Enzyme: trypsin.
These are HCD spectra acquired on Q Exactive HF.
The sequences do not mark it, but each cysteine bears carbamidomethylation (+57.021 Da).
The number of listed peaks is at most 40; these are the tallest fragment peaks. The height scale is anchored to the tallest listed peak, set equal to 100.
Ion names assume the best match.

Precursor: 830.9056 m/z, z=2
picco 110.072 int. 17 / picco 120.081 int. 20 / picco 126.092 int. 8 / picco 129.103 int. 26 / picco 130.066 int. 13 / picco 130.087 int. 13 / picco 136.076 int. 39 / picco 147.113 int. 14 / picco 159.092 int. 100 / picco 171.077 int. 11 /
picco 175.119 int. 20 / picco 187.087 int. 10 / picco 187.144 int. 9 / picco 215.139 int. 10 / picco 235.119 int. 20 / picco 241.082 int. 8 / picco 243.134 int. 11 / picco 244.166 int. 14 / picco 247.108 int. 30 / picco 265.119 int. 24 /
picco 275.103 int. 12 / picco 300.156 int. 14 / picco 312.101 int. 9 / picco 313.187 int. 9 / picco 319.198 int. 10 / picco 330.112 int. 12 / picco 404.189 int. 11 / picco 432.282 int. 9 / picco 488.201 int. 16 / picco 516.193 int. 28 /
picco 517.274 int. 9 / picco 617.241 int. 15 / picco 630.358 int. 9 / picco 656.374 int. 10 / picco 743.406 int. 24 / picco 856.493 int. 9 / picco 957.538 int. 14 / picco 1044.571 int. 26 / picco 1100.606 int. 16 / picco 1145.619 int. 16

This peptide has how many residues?
15 residues in total.

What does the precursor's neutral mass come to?
1659.797 Da = 2 × (m/z − 1.00728).

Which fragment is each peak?
159.092 = imm W, 516.193 = b4, 1044.571 = y10, 129.103 = y1-H2O, 743.406 = y7, 110.072 = imm H, 488.201 = a4, 1145.619 = y11, 617.241 = b5, 147.113 = y1, 957.538 = y9, 130.087 = y1-NH3, 330.112 = b3, 171.077 = a2, 215.139 = internal-TI, 656.374 = y6, 319.198 = y3, 312.101 = b3-H2O, 187.144 = internal-TI-CO, 856.493 = y8, 432.282 = y4

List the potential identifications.
[Gln->pyro-Glu]-QSMWTSTISSHLATK, probability 0.99

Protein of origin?
Dihydropteridine reductase (Qdpr, Q8BVI4), residues 107 to 121.